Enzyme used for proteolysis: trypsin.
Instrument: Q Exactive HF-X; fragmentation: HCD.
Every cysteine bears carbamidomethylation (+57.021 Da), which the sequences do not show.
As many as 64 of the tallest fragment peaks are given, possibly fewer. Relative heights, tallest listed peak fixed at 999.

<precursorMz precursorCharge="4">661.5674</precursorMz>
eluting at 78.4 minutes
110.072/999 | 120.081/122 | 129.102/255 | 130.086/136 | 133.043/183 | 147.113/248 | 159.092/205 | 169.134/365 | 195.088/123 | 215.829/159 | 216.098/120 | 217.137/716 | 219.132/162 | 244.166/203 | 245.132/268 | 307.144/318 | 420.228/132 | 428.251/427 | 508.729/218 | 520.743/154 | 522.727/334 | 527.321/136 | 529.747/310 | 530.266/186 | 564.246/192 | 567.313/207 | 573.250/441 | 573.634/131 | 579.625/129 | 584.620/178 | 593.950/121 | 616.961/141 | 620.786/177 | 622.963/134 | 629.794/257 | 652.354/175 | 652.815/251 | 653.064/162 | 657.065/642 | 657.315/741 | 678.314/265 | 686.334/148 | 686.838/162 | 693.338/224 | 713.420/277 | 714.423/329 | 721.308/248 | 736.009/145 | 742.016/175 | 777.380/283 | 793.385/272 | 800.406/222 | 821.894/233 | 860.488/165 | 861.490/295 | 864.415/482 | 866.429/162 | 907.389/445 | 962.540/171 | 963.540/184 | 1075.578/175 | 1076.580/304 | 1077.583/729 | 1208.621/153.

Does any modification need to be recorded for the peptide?
None to report.

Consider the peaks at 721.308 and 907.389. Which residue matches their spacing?
The gap equals 186.081 and corresponds to tryptophan (W), which has a residue mass of 186.079.

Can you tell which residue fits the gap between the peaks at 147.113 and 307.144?
With a residue mass of 160.031, cysteine (C) with carbamidomethylation matches the gap of 160.031.

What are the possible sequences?
RCEAFGWHTIIVDGHSVEELCK (very strong)

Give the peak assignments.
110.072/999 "H immonium" | 120.081/122 "F immonium" | 129.102/255 "y1-H2O" | 130.086/136 "y1-NH3" | 133.043/183 "C(cam) immonium" | 147.113/248 "y1" | 159.092/205 "W immonium" | 169.134/365 "?" | 195.088/123 "int GH" | 215.829/159 "?" | 216.098/120 "?" | 217.137/716 "?" | 219.132/162 "?" | 244.166/203 "?" | 245.132/268 "?" | 307.144/318 "y2" | 420.228/132 "y3" | 428.251/427 "?" | 508.729/218 "?" | 520.743/154 "y9-H2O++" | 522.727/334 "b8++" | 527.321/136 "?" | 529.747/310 "y9++" | 530.266/186 "?" | 564.246/192 "b9-H2O++" | 567.313/207 "?" | 573.250/441 "b9++" | 573.634/131 "?" | 579.625/129 "y15+++" | 584.620/178 "?" | 593.950/121 "b15+++" | 616.961/141 "?" | 620.786/177 "b10-H2O++" | 622.963/134 "b16+++" | 629.794/257 "b10++" | 652.354/175 "?" | 652.815/251 "?" | 653.064/162 "?" | 657.065/642 "p-H2O++++" | 657.315/741 "p-NH3++++" | 678.314/265 "y5" | 686.334/148 "b11++" | 686.838/162 "b11++ 13C" | 693.338/224 "y12++" | 713.420/277 "?" | 714.423/329 "?" | 721.308/248 "b6" | 736.009/145 "?" | 742.016/175 "b19+++" | 777.380/283 "y6" | 793.385/272 "b13++" | 800.406/222 "y14++" | 821.894/233 "b14++" | 860.488/165 "?" | 861.490/295 "?" | 864.415/482 "y7" | 866.429/162 "?" | 907.389/445 "b7" | 962.540/171 "?" | 963.540/184 "?" | 1075.578/175 "?" | 1076.580/304 "?" | 1077.583/729 "?" | 1208.621/153 "?".
Probably co-isolated: IMNTFSVVPSPK (2+), giving y2 244.166, b2 245.132, y4 428.251, y5 527.321, y7 713.420, y8 860.488, y10 1075.578